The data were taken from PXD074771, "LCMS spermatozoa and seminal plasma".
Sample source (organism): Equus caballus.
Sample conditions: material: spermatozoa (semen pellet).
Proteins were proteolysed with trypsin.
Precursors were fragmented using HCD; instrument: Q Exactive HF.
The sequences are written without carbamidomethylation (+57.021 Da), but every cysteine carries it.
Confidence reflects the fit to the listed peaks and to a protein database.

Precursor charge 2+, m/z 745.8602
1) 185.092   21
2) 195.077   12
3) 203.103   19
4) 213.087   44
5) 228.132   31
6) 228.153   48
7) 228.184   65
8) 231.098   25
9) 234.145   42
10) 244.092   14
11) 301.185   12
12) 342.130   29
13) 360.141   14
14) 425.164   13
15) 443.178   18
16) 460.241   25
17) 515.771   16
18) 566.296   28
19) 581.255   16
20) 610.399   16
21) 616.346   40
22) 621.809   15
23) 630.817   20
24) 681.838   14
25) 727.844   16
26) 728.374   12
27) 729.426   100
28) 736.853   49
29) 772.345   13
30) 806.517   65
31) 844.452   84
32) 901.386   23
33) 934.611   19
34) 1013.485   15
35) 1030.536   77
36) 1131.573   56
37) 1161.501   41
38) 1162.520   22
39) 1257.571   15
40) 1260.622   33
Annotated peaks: {"a2": 203.103, "b2-H2O": 213.087, "b2": 231.098, "y2": 234.145, "b3-H2O": 342.130, "b3": 360.141, "b4-H2O": 443.178, "y4": 460.241, "y8++": 515.771, "y9++": 566.296, "y5": 616.346, "y10-H2O++": 621.809, "y10++": 630.817, "y6": 729.426, "p-H2O++": 736.853, "y7": 844.452, "y8": 1030.536, "y9": 1131.573, "b10": 1257.571, "y10": 1260.622}
Suggested sequence: ETETWDIRPESK
Confidence: 0.99
Other possibilities: none in contention
Mods: none | Chemical formula: C64H99N17O24 | Calculated mass: 1489.7049 Da | Matched intensity: 61% | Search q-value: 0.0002 | Protein: Aspartyl aminopeptidase (DNPEP, F6WT76) | Position in protein: 137-148 | Organism: Equus caballus